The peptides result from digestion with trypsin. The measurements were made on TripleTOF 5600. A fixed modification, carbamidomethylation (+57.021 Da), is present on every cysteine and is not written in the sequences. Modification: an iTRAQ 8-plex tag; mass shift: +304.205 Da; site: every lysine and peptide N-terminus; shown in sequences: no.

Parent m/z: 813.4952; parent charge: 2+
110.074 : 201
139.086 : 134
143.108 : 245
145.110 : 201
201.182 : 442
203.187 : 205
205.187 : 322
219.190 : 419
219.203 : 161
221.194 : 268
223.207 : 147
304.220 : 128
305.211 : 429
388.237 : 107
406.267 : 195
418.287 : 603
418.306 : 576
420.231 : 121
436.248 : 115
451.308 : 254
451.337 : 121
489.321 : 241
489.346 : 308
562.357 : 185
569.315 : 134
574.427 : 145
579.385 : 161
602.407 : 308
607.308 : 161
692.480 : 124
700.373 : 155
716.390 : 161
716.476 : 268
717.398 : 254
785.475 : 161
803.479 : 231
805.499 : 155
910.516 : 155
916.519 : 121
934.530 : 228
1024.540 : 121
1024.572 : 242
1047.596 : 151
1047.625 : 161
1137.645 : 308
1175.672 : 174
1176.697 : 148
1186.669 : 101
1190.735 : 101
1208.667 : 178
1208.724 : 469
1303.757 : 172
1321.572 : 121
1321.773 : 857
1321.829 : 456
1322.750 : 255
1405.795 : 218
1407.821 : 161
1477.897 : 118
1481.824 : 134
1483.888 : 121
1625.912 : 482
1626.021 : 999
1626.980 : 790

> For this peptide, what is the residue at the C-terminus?
Lysine, written K.

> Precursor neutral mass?
It is 1624.976 Da, since (m/z − 1.00728) × 2 gives that value.

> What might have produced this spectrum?
LALNSMLQK
Estimated probability: 99%
Not ruled out: n/a

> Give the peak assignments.
m/z 579.385: y2 +QK
m/z 910.516: y5 +SML
m/z 1024.572: y6 +N
m/z 1137.645: y7 +L
m/z 602.407: b3 +LAL
m/z 803.479: b5 +NS
m/z 934.530: b6 +M
m/z 1047.625: b7 +L
m/z 1175.672: b8 +Q
m/z 562.357: y2-NH3
m/z 785.475: b5-H2O
m/z 916.519: b6-H2O
m/z 574.427: a3
m/z 305.211: tag ion

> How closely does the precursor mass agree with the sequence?
The error is -2.3 ppm, given a calculated m/z of 813.4971.

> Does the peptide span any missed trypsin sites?
It has none.

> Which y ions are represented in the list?
y2, y5, y6 and y7.

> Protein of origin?
Ribonuclease T2 (RNASET2, A0ABI7YUC1), residues 172 to 180.